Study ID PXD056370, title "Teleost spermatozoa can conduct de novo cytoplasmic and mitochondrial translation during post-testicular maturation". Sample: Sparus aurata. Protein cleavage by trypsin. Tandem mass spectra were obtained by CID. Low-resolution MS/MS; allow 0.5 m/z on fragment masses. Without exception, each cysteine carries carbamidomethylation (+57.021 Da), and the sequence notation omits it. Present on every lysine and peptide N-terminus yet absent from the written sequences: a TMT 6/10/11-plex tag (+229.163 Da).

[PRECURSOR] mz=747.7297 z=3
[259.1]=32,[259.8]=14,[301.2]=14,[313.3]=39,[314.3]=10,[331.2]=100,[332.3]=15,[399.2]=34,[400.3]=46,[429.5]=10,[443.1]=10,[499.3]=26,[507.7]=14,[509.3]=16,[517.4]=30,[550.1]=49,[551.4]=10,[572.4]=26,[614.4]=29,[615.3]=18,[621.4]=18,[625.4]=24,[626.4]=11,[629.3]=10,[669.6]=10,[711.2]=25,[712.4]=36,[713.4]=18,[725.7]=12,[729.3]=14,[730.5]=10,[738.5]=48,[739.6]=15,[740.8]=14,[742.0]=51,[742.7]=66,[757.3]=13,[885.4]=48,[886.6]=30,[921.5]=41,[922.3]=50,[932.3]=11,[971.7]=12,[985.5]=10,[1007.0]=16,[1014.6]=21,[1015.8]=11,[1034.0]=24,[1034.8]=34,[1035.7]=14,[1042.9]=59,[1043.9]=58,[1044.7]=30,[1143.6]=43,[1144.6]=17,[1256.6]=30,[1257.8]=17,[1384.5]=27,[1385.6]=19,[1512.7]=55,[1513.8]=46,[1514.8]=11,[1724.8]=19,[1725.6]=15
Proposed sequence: AVPQLFEELQQPDADRR
ID confidence: 99%
Modifications: only the fixed ones | Precursor mass error: -3.6 ppm | Intensity explained: 61% | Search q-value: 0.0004 | Protein match: Dynein axonemal assembly factor 5 TPR repeats domain-containing protein (rsph14, A0A671UL82) | Position in protein: 21-37 | Neutral mass: 2240.167 Da | Residues the ladder does not order: P3-Q4, P12-D13, A14-D15
Fragment annotation: 331.2: y(2); 517.4: y(4); 259.1: y(4)^2; 729.3: y(6); 429.5: y(7)^2; 985.5: y(8); 550.1: y(9)^2; 614.4: y(10)^2; 921.5: y(15)^2; 301.2: b(1); 400.3: b(2); 625.4: b(4); 738.5: b(5); 885.4: b(6); 1014.6: b(7); 1143.6: b(8); 572.4: b(8)^2; 1256.6: b(9); 629.3: b(9)^2; 1384.5: b(10); 1512.7: b(11); 757.3: b(11)^2; 1724.8: b(13); 1034.0: b(16)^2; 499.3: y(4)-18; 313.3: y(2)-18 or b(4)^2; 742.0: p-18^3; 626.4: b(4)+i; 739.6: b(5)+i; 886.6: b(6)+i; 1015.8: b(7)+i; 1144.6: b(8)+i; 1385.6: b(10)+i; 1513.8: b(11)+i; 1725.6: b(13)+i